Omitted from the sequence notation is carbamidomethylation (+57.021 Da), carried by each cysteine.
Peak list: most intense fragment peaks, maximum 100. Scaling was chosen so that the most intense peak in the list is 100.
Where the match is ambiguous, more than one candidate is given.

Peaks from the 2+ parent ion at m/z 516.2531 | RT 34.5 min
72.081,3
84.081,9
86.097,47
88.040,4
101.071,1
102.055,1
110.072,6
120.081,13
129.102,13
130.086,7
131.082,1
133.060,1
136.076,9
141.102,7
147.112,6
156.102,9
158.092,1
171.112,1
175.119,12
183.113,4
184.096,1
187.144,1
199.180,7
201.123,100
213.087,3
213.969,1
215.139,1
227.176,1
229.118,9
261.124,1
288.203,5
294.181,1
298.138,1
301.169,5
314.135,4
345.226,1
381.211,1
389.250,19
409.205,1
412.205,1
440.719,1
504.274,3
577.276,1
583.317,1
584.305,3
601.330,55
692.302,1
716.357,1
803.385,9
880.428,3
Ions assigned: y1 +R = 175.119, y2 +I = 288.203, y3 +T = 389.250, y4 +D = 504.274, y5 +P = 601.330, y5^2 = 301.169, y6 +D = 716.357, y7 +S = 803.385, b2 +DI = 229.118, y1-17 = 158.092, y5-18 = 583.317, y5-17 = 584.305, b3-18 = 298.138, a1 = 88.040, a2 = 201.123, TI-28 internal = 187.144, DP internal = 213.087, TI internal = 215.139, PDT internal = 314.135, imm(L/I) = 86.097
Peptide candidates:
1. DISDPDTIR (confident, 99%)
Modifications: none; Molecular formula: C42H70N12O18; Calculated monoisotopic mass: 1030.4931 Da; Share of listed intensity explained: 71%; Backbone bonds with an ion: 7 of 8; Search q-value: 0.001; Order not shown by the fragments: D1-I2

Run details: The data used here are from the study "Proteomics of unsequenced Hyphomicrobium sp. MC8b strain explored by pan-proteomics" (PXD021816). Sample organism: Hyphomicrobium sp. MC8b. Conditions of this sample: strain: MC8b; material: cells; medium: mineral minimal medium; time: exponential phase; genome: PRJEB40967. The peptides result from digestion with trypsin. Acquisition instrument: Q Exactive HF.